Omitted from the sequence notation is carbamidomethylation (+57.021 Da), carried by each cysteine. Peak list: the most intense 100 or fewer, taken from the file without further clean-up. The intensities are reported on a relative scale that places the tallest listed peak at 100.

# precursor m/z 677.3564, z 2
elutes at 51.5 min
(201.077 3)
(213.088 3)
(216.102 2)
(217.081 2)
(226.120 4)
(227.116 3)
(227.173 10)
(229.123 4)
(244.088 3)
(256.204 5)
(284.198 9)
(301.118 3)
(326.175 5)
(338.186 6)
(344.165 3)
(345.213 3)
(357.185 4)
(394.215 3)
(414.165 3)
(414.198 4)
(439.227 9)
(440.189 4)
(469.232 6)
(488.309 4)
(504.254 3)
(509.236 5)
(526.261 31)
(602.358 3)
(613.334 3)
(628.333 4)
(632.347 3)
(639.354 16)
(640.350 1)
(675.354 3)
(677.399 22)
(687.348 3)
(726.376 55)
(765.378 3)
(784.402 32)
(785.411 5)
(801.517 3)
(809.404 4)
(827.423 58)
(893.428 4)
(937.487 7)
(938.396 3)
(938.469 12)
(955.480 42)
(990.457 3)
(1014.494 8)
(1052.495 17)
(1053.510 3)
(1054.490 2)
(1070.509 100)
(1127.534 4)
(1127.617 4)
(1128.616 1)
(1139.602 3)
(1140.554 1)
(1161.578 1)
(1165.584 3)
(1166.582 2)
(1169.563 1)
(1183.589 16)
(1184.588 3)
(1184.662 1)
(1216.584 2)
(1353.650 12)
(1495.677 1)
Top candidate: GLIDQTSLSTYR (confidence 0.99)
Chemical formula: C58H96N16O21
Precursor mass error: +3.4 ppm
Intensity explained: 68%
Cleavages seen: 9 of 11
Observed mass: 1352.698 Da
Annotated peaks: 227.17 internal LI; 256.20 a3; 284.20 b3; 338.19 y2; 439.23 y3; 469.23 y8-H2O^2; 509.24 y4-NH3; 526.26 y4; 628.33 b6; 639.35 y5; 726.38 y6; 809.40 y7-H2O; 827.42 y7; 937.49 y8-H2O; 938.47 y8-NH3; 955.48 y8; 1052.50 y9-H2O; 1070.51 y9; 1161.58 b11-H2O; 1165.58 y10-H2O; 1166.58 y10-H2O M+1; 1183.59 y10; 1184.59 y10 M+1

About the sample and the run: This one is from Oncorhynchus mykiss. Sample conditions: material: posterior intestinal mucosa; treatment: mock exposure (sterile tryptic soya broth); time: 3 days post exposure; extract: FASP tryptic digest. The proteins underwent trypsin digestion. Analysis was carried out on TripleTOF 5600.